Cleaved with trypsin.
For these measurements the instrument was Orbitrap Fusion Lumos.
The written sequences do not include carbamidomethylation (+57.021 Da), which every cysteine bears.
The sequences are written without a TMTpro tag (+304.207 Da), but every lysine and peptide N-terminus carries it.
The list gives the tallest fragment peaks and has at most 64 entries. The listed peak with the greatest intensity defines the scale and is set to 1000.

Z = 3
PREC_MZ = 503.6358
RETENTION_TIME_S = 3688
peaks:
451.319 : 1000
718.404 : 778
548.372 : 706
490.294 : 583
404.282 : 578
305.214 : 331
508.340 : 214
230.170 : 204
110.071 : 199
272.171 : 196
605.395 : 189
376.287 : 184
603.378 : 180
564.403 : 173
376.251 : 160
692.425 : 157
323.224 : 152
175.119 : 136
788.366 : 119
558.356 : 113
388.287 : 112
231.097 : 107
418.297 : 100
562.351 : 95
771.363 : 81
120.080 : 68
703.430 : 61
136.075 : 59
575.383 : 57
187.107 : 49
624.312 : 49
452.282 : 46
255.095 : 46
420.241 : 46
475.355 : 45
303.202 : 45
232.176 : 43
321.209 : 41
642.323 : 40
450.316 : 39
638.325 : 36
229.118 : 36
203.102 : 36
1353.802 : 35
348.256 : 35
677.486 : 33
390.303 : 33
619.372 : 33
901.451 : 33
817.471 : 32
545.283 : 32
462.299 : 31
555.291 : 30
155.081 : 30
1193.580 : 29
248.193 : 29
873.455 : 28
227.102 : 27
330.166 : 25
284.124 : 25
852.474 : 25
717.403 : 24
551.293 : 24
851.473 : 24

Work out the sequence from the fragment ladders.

Charge 3+ and m/z 503.6358 put the neutral mass of the precursor at 1507.886 Da.

Reading from the C-terminal end, the y series starts at water plus a proton (19.018):
y1 451.319: +432.301 = K(+304.21)
y2 548.372: +97.053 = P
y3 605.395: +57.023 = G
y4 692.425: +87.030 = S
Subtract the last y ion from the whole peptide (MH+): 816.47 = an unresolved gap

Stepping through the b ions from the N-terminus, beginning from a proton (1.007):
b1 376.251: +375.244 = A with the terminal +304.21
b2 490.294: +114.043 = N
b3 603.378: +113.084 = L/I
b4 718.404: +115.026 = D
b5 817.471: +99.067 = V

The peptide matched here is ANIDVSGPK; its mass is calculated as 1507.886 Da. The ladders do not distinguish L from I.

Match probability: 99%
Peak identities: y1 = 451.319, y2 = 548.372, y3 = 605.395, y3(2+) = 303.202, y4 = 692.425, b1 = 376.251, b2 = 490.294, b3 = 603.378, b4 = 718.404, b5 = 817.471, a1 = 348.256, a2 = 462.299, a3 = 575.383, int GP = 155.081, int VS = 187.107, int ID = 229.118, intact tag = 305.214